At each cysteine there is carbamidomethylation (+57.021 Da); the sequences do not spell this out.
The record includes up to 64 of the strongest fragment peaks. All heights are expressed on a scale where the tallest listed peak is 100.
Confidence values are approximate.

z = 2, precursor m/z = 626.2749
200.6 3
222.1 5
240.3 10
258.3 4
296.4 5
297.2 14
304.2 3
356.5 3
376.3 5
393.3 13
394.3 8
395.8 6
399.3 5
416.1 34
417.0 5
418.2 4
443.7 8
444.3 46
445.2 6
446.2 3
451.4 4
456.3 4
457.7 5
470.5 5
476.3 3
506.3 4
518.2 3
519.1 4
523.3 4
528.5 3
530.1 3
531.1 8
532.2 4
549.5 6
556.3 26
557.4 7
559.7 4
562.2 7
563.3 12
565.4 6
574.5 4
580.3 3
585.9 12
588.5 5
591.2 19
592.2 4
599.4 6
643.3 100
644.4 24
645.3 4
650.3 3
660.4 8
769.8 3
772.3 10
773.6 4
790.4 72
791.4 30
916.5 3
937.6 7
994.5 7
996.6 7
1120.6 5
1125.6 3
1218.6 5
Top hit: EQGFFSYW[+31.9898]R
Conf.: good, 85%
Not ruled out: another sequence or form, speculative, 15%
Modifications: dioxidation on W8 | Matched intensity: 59% | Cleavages seen: 6 of 8 | Neutral mass: 1250.535 Da | Order not shown by the fragments: E1-Q2, W8-R9
Explained peaks:
200.6 3 ?
222.1 5 ?
240.3 10 b2-H2O
258.3 4 b2
296.4 5 ?
297.2 14 b3-H2O
304.2 3 ?
356.5 3 ?
376.3 5 y2-NH3
393.3 13 y2
394.3 8 ?
395.8 6 y5²⁺
399.3 5 ?
416.1 34 ?
417.0 5 ?
418.2 4 ?
443.7 8 ?
444.3 46 b4-H2O
445.2 6 ?
446.2 3 ?
451.4 4 ?
456.3 4 ?
457.7 5 ?
470.5 5 ?
476.3 3 ?
506.3 4 ?
518.2 3 ?
519.1 4 ?
523.3 4 ?
528.5 3 ?
530.1 3 ?
531.1 8 ?
532.2 4 ?
549.5 6 ?
556.3 26 y3
557.4 7 y3+i
559.7 4 ?
562.2 7 ?
563.3 12 ?
565.4 6 ?
574.5 4 ?
580.3 3 ?
585.9 12 ?
588.5 5 ?
591.2 19 b5-H2O
592.2 4 ?
599.4 6 ?
643.3 100 y4
644.4 24 y4+i
645.3 4 ?
650.3 3 ?
660.4 8 ?
769.8 3 ?
772.3 10 ?
773.6 4 ?
790.4 72 y5
791.4 30 y5+i
916.5 3 ?
937.6 7 y6
994.5 7 y7
996.6 7 ?
1120.6 5 ?
1125.6 3 ?
1218.6 5 ?

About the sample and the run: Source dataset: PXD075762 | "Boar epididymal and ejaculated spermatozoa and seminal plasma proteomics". Material from Sus scrofa domesticus was analysed. Proteolytic enzyme: trypsin. For these measurements the instrument was LTQ Orbitrap Velos and fragmentation was done by CID. The fragment scans are low resolution (about ±0.5 m/z).